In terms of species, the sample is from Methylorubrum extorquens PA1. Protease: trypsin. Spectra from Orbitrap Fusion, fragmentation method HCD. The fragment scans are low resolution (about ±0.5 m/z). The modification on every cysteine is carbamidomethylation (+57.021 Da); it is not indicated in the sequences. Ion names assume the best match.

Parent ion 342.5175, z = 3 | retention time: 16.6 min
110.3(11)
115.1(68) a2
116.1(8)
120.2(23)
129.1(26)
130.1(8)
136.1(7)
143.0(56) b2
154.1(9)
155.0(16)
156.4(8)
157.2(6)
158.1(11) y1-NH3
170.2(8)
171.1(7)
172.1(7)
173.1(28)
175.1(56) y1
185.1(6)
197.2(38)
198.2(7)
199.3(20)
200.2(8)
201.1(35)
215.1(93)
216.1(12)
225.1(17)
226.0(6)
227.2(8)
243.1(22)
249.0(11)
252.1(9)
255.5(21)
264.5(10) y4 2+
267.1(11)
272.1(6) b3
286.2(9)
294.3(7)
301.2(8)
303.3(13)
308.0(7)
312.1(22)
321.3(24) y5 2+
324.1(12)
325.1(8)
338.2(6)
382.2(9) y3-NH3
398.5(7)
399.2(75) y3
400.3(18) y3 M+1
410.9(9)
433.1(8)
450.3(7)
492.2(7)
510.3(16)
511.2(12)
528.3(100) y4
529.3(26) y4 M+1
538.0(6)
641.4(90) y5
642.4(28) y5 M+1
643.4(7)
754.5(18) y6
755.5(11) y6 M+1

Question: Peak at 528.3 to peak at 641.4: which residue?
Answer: A difference of 113.1 is observed; it matches leucine or isoleucine (L/I), residue mass 113.1.

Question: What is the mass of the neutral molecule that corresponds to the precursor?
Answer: 1024.531 Da. Working: subtract the proton mass 1.00728 from the m/z, then multiply by 3.

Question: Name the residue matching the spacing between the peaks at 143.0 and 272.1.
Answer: The peaks are 129.1 apart, matching glutamate (E) with residue mass 129.0.

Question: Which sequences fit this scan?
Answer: AAEILESHR [firm]

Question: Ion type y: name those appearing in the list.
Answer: y1, y3, y4, y5 and y6.

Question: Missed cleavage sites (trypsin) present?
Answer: No missed sites.

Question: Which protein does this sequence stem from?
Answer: 4-alpha-glucanotransferase (KEC54_15260, A0AAX3W919), residues 255 to 263 (shared; other genes: 1).